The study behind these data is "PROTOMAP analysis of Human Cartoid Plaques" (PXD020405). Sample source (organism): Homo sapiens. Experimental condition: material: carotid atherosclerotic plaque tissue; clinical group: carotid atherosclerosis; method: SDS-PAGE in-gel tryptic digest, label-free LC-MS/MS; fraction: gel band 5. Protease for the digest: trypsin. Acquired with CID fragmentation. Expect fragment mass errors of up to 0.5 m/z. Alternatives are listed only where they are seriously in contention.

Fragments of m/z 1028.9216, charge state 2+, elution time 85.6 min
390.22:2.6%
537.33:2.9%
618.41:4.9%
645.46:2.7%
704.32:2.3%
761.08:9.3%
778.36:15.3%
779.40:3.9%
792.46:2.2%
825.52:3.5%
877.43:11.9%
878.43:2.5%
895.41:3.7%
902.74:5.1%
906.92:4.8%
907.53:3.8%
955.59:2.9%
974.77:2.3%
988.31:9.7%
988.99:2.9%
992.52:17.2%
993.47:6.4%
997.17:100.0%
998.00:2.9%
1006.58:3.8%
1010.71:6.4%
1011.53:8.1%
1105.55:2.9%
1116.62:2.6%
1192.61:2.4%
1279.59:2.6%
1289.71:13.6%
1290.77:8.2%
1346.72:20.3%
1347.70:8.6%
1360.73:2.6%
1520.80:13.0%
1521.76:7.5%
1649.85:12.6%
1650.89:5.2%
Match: M[+15.9949]PYEC[+71.0371]GPSLDVC[+57.0215]AQDER
Match confidence: medium
Alternatives: MP[+15.9949]YEC[+71.0371]GPSLDVC[+57.0215]AQDER, very low
Too few site-determining ions to place the modification firmly.
Species: Homo sapiens
Precursor neutral mass: 2055.829 Da
Fragment assignments for the leading candidate: 390.22 = b3-H2O, 537.33 = b4, 618.41 = y5, 645.46 = y11^2, 761.08 = y13^2, 778.36 = y6, 779.40 = y6 M+1, 825.52 = y14^2, 877.43 = y7, 878.43 = y7 M+1, 906.92 = y15^2, 955.59 = y16^2, 992.52 = y8, 993.47 = y8 M+1, 1105.55 = y9, 1192.61 = y10, 1279.59 = b11, 1289.71 = y11, 1290.77 = y11 M+1, 1346.72 = y12, 1347.70 = y12 M+1, 1520.80 = y13, 1521.76 = y13 M+1, 1649.85 = y14, 1650.89 = y14 M+1